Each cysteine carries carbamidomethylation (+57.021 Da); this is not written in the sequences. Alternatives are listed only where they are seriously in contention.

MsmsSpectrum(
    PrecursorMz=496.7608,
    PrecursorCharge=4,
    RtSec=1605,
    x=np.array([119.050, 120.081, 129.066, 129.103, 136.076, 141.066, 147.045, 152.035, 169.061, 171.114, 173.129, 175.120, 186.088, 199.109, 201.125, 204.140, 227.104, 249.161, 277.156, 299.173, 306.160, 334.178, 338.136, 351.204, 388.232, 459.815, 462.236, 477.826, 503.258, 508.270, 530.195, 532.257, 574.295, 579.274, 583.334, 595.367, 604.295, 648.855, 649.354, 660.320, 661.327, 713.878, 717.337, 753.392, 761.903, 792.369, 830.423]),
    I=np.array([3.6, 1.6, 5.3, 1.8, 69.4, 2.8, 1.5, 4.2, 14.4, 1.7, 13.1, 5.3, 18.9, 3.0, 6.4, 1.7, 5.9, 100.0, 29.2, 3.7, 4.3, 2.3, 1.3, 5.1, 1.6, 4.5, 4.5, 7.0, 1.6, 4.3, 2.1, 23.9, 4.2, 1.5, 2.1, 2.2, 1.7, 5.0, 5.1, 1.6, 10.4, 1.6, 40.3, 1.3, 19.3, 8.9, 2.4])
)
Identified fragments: 175.120 -> y1 +R, 595.367 -> y5, 583.334 -> y10++, 648.855 -> y11++ +M, 761.903 -> y13++ +PE, 508.270 -> y13+++, 277.156 -> b2 +YL, 334.178 -> b3 +G, 462.236 -> b4 +Q, 753.392 -> y13-NH3++, 249.161 -> a2, 171.114 -> internal-LG, 186.088 -> internal-GQ, 199.109 -> internal-PE-CO, 227.104 -> internal-PE, 299.173 -> internal-LGQ, 530.195 -> internal-PEMGD, 136.076 -> Y immonium, 649.354 -> y11++ isotope
Match: YLGQPEMGDKNRHALVR
Assignment confidence: 0.90
Modifications: none
Formula: C85H138N28O25S
Calculated monoisotopic mass: 1983.0109 Da
Error: +1.6 ppm
Share of listed intensity explained: 62%
Bond coverage: 7 of 16
Protein: Mediator of RNA polymerase II transcription subunit 18 (MED18, Q9BUE0)
Position in protein: 87-103
Organism: Homo sapiens
Measured neutral mass: 1983.014 Da

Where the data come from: Source species: Homo sapiens. The proteins underwent trypsin digestion. Spectra were acquired by HCD fragmentation.